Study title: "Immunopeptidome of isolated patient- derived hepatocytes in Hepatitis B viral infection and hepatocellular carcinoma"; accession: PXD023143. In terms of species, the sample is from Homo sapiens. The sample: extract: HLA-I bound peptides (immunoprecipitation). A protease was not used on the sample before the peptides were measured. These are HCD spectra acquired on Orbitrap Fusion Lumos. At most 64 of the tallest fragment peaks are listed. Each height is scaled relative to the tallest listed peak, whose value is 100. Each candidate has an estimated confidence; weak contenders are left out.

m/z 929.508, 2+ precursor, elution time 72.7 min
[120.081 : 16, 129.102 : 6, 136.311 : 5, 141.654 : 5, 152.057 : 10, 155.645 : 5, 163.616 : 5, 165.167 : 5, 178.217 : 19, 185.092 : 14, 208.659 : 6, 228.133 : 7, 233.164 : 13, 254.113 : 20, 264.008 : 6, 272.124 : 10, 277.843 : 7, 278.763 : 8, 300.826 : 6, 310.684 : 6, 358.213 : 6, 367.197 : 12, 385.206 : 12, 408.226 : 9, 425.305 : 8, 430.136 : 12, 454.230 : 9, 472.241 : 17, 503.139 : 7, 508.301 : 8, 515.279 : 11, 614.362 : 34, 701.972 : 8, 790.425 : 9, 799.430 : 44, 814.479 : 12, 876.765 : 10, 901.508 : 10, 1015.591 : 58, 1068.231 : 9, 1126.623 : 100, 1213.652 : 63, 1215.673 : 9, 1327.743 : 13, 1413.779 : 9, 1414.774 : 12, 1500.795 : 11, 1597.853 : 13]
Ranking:
* FLPSSLSPQSSLPASRAL (firm, 99%)
Formula: C83H136N22O26; Theoretical neutral mass: 1856.9996 Da; Explained intensity: 59%; Bonds covered: 8 of 17; Source protein: PDZ and LIM domain protein 2 (PDLIM2, Q96JY6); Location: 260-277; Organism: Homo sapiens; Residues the ladder does not order: F1-L2, S5-L6, P8-Q9, S11-L12, P13-L18
Identified fragments:
* 120.081 = immonium F
* 185.092 = internal PS
* 233.164 = a2
* 254.113 = internal PSS-H2O
* 272.124 = internal PSS
* 358.213 = b3
* 385.206 = internal LPSS
* 472.241 = internal PSSLS
* 614.362 = y6
* 790.425 = y16-H2O++
* 799.430 = y16++
* 814.479 = y8
* 901.508 = y9
* 1126.623 = y11
* 1213.652 = y12
* 1413.779 = y14
* 1414.774 = y14 isotope
* 1500.795 = y15
* 1597.853 = y16